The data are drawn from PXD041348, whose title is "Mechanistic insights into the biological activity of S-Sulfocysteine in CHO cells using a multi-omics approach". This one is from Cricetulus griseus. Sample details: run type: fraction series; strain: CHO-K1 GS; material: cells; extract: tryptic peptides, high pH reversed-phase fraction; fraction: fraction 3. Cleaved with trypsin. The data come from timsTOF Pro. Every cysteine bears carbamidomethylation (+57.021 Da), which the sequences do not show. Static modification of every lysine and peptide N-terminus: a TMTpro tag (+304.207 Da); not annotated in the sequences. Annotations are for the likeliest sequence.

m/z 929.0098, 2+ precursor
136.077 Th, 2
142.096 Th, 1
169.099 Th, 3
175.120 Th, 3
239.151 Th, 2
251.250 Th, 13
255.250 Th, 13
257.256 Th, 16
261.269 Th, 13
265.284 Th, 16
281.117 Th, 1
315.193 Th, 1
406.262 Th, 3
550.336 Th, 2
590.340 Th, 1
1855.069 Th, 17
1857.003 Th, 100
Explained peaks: y_1 +R = 175.120, y_4 +YIV = 550.336, b_1 +T = 406.262, precursor = 1857.003, imm(Y) = 136.077
Candidate: TPAEALASFDYIVR (prob. 60%)